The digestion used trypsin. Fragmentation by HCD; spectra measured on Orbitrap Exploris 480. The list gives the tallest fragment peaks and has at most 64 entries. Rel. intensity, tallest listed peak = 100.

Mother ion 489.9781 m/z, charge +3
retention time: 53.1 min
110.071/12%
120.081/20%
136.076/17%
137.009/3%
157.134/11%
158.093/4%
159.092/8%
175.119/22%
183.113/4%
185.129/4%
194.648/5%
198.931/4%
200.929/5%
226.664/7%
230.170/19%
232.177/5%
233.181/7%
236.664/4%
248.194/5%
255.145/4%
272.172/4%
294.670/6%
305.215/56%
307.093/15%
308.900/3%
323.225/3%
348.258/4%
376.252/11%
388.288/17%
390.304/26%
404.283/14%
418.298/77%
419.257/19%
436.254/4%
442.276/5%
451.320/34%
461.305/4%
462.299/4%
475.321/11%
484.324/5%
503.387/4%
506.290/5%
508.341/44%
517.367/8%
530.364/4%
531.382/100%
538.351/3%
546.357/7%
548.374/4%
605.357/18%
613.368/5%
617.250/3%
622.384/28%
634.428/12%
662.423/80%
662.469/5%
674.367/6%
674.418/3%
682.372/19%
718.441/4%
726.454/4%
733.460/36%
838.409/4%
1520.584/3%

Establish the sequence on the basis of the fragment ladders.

Precursor (3+) at m/z 489.9781: neutral mass 1466.912 Da.

Series: y; read from: C-terminus; start: water plus a proton (19.018):
y1 451.320: +432.302 = K(+304.21)
y2 508.341: +57.021 = G
y3 622.384: +114.043 = N
From: last y ion; to: whole peptide (MH+); difference: 845.54 = an unresolved gap

Start at 1.007 (a proton) and follow the b series from the N-terminus:
b1 418.298: +417.291 = L/I with the terminal +304.21
b2 531.382: +113.084 = L/I
b3 662.423: +131.041 = M
b4 733.460: +71.037 = A

Between the cleavages of b 733.460 and y 622.384, by the precursor mass: 113.08 = L/I

For the matched peptide, [+304.2071]-ILMAINGK[+304.2071], the calculated mass is 1466.914 Da. The steps do not tell L from I, so the letters chosen there are not shown by the ladders.

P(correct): 99%
Fragment assignments: 451.320: y1, 508.341: y2, 622.384: y3, 418.298: b1, 531.382: b2, 662.423: b3, 733.460: b4, 605.357: y3-17, 718.441: y4-17, 390.304: a1, 503.387: a2, 634.428: a3, 157.134: internal-AI-28, 185.129: internal-AI, 305.215: tag ion